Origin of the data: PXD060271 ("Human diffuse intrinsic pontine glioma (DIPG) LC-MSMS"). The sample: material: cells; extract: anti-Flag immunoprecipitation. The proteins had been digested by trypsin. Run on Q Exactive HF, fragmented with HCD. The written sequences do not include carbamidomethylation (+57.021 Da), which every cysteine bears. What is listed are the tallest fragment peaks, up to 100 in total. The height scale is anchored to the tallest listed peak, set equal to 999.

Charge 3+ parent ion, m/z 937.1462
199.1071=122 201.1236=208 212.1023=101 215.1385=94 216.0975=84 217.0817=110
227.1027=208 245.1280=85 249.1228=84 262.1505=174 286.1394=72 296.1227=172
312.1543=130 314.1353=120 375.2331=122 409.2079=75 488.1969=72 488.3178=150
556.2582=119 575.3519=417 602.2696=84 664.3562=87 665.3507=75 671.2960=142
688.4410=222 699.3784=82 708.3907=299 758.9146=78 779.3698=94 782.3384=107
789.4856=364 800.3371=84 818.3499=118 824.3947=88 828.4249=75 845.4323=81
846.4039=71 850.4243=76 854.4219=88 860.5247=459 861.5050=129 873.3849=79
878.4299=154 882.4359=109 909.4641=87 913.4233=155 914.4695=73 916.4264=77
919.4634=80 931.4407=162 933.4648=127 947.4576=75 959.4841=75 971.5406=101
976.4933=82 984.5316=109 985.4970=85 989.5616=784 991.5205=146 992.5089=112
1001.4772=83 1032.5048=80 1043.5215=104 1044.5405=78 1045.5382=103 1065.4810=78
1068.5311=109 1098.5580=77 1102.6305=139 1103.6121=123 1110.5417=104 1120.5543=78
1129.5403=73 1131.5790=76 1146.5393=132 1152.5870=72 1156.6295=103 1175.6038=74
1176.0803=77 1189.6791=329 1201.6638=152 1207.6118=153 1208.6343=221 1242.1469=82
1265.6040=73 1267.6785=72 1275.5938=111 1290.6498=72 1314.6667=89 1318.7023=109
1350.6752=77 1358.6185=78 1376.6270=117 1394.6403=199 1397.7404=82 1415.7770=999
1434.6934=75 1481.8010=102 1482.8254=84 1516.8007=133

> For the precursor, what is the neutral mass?
The neutral mass is 2808.417 Da, from (m/z − 1.00728) × 3.

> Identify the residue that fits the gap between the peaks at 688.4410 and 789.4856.
A difference of 101.0446 is observed; it matches threonine (T), residue mass 101.0477.

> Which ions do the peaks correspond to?
  262.1505 y2 +SR
  375.2331 y3 +L
  488.3178 y4 +I
  575.3519 y5 +S
  688.4410 y6 +L
  789.4856 y7 +T
  860.5247 y8 +A
  989.5616 y9 +E
  1102.6305 y10 +I
  1189.6791 y11 +S
  1318.7023 y12 +E
  1415.7770 y13 +P
  708.3907 y13²⁺
  1516.8007 y14 +T
  758.9146 y14²⁺
  217.0817 b2 +ES
  818.3499 b9
  931.4407 b10 +I
  1146.5393 b12 +SQ
  1394.6403 b14 +FT
  245.1280 y2-NH3
  971.5406 y9-H2O
  1397.7404 y13-H2O
  699.3784 y13-H2O²⁺
  1131.5790 y21-NH3²⁺
  312.1543 b3-H2O
  671.2960 b8-H2O
  800.3371 b9-H2O
  913.4233 b10-H2O
  1275.5938 b13-H2O
  1376.6270 b14-H2O
  199.1071 internal TP
  201.1236 internal SI
  215.1385 internal TL
  216.0975 internal SQ
  227.1027 internal PE
  249.1228 internal FT
  296.1227 internal PES-H2O
  314.1353 internal PES
  556.2582 internal PESIE

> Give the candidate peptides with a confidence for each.
ESISGGGTEISQFTPESIEATLSILSR
Chance of being right: 99%

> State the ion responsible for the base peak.
The ion observed at m/z 1415.7770 is y13. It represents the last 13 residues (PESIEATLSILSR), charge 1+.